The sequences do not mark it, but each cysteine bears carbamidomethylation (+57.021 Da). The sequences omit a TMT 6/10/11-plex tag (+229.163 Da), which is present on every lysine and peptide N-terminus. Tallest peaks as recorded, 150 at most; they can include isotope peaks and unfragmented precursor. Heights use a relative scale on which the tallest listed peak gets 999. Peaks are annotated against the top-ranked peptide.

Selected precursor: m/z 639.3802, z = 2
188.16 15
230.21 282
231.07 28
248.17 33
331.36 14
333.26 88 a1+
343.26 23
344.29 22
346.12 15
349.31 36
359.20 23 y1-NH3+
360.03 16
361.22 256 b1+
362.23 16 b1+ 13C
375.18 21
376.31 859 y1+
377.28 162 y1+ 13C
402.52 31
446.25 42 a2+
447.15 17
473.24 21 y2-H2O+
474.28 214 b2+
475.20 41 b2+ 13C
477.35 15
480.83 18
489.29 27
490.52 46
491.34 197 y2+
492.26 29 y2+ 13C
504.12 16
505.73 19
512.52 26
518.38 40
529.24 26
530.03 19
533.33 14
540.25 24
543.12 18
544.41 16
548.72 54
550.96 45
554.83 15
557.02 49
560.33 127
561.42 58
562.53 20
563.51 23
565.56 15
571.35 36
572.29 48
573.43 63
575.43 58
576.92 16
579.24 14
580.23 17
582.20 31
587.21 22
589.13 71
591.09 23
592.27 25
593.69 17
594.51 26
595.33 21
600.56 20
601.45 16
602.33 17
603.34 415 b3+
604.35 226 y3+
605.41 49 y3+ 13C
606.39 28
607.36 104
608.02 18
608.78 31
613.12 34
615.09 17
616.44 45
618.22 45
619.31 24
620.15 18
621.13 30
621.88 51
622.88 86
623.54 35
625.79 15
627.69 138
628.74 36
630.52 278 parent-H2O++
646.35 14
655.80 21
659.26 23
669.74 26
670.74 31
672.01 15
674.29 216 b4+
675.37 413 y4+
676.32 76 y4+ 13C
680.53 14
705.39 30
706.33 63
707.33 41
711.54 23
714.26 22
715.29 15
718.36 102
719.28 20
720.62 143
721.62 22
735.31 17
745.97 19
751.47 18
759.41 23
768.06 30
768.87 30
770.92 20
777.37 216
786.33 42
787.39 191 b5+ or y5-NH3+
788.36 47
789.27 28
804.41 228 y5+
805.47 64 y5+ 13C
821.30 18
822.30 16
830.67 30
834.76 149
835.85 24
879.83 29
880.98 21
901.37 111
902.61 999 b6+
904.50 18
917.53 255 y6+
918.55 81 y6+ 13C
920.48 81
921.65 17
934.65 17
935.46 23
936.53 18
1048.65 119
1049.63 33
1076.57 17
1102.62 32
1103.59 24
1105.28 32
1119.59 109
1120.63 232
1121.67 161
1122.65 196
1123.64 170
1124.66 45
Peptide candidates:
1. MLEAIDK 0.98
Theoretical neutral mass: 1276.7467 Da | Error: -0.6 ppm | Share of listed intensity explained: 50% | Backbone bonds with an ion: 6 of 6 | Protein: Multiple PDZ domain protein (MPDZ, O75970) | Position in protein: 1-7 | Protein's organism: Homo sapiens | Observed mass: 1276.746 Da | Residues the ladder does not order: none

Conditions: The sample originates from Homo sapiens. Conditions of this sample: material: cells (streptavidin-enriched proximity-labeled proteins); genotype: doxycycline-inducible AT1R-APEX overexpression; extract: biotin-streptavidin enrichment; method: TMT multiplexed labeling, Orbitrap. Protease: trypsin. These are CID spectra. Fragment masses are of low resolution, good to about 0.5 m/z.